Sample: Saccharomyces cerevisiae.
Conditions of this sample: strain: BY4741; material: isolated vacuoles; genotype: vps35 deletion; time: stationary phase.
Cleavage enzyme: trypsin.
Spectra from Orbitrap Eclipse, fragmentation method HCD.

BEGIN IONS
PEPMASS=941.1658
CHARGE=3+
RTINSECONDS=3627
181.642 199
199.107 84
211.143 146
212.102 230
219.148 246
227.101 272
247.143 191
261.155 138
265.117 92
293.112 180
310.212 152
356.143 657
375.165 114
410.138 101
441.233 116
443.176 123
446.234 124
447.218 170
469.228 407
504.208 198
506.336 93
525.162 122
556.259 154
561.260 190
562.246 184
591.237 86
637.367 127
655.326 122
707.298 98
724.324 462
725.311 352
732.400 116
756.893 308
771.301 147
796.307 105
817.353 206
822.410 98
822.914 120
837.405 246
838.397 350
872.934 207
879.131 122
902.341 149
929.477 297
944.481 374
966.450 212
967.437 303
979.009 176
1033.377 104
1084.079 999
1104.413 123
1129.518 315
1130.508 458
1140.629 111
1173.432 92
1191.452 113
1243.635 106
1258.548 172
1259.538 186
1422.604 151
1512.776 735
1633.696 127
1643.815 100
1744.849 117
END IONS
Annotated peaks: 732.400 -> y6 | 944.481 -> y8 | 1243.635 -> y11 | 1512.776 -> y14 | 756.893 -> y14 2+ | 1643.815 -> y15 | 822.410 -> y15 2+ | 1744.849 -> y16 | 872.934 -> y16 2+ | 929.477 -> y17 2+ | 979.009 -> y18 2+ | 1084.079 -> y20 2+ | 1140.629 -> y21 2+ | 879.131 -> y24 3+ | 655.326 -> b6 | 310.212 -> PLV internal | 356.143 -> PEE internal | 443.176 -> SPEE internal | 469.228 -> PEEL internal | 822.914 -> y15 2+ M+1
Top candidate: VSPEELPLVITMPATNGKPDMAILER [strong, 90%]
Monoisotopic mass: 2820.4765 Da | Intensity explained: 40% | Bonds covered: 11 of 25 | From protein: Actin-related protein 7 (ARP7, Q12406) | Species: Saccharomyces cerevisiae
Probable second peptide in the scan: VFMDYDMMASPNYEYEIYDANNK (3+, m/z 941.72): 247.143 -> b2 | 261.155 -> y2 | 446.234 -> y4 | 561.260 -> y5 | 724.324 -> y6 | 771.301 -> b6 | 837.405 -> y7 | 902.341 -> b7 | 966.450 -> y8 | 1033.377 -> b8 | 1104.413 -> b9 | 1191.452 -> b10 | 1258.548 -> y10